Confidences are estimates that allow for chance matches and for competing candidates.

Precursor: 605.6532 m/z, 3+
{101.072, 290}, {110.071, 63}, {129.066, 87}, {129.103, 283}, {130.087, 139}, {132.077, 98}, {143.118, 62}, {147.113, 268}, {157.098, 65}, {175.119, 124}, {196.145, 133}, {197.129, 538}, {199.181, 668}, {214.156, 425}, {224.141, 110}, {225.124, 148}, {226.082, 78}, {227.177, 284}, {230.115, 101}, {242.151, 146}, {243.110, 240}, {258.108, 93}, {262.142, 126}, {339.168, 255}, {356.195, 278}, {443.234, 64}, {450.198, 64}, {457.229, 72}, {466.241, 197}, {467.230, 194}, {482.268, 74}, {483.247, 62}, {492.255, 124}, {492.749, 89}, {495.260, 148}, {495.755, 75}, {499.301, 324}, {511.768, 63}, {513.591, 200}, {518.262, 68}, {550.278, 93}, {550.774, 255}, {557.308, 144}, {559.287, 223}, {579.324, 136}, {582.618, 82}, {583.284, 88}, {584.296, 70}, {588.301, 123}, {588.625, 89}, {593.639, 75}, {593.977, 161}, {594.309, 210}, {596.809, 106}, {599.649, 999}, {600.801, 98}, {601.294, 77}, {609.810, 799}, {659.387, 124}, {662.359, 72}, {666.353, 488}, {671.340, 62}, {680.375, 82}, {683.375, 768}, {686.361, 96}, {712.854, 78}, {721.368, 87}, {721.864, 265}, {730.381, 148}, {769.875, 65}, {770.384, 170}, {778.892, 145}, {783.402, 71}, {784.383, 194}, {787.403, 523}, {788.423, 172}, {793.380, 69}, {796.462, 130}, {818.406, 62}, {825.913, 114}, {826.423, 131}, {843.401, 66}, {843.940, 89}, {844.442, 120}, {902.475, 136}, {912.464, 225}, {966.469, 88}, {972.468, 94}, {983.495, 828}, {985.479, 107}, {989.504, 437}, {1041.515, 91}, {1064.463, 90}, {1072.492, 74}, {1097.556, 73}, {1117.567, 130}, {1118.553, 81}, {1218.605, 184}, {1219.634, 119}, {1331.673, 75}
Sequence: QLNQLTQSNEQRLDK - very high
Mods: none
Precursor error: +5.2 ppm
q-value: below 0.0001
Protein's organism: Acididesulfobacillus acetoxydans
Observed mass: 1813.938 Da
Residues the ladder does not order: Q11-L13
Ions assigned: a(1) at 101.072 | y(1)-H2O at 129.103 | y(1)-NH3 at 130.087 | y(1) at 147.113 | a(2) at 214.156 | b(2)-H2O at 224.141 | b(2)-NH3 at 225.124 | int TQ at 230.115 | b(2) at 242.151 | int NQ at 243.110 | int EQ at 258.108 | y(2) at 262.142 | b(3)-NH3 at 339.168 | b(3) at 356.195 | b(4)-H2O at 466.241 | b(4)-NH3 at 467.230 | y(8)++ at 495.260 | y(9)-H2O++ at 550.278 | y(9)-NH3++ at 550.774 | y(9)++ at 559.287 | b(5)-H2O at 579.324 | parent-H2O+++ at 599.649 | y(10)-H2O++ at 600.801 | y(10)-NH3++ at 601.294 | y(10)++ at 609.810 | y(5) at 659.387 | y(11)++ at 666.353 | b(6)-H2O at 680.375 | y(12)-NH3++ at 721.864 | y(12)++ at 730.381 | y(13)-NH3++ at 778.892 | y(13)++ at 787.403 | y(6) at 788.423 | b(14)-H2O++ at 825.913 | y(14)++ at 843.940 | y(14)++ M+1 at 844.442 | y(7) at 902.475 | y(8) at 989.504 | y(9) at 1117.567 | y(10) at 1218.605

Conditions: The sample originates from Acididesulfobacillus acetoxydans. Experimental condition: strain: DSM 29876; material: cells; medium: anoxic basal medium with glycerol and yeast extract; time: mid-exponential phase; treatment: nitrate as electron acceptor (20 mM nitrate). Proteolysis was carried out with trypsin. The peptide ions were fragmented by HCD; the mass spectrometer was Orbitrap Exploris 480.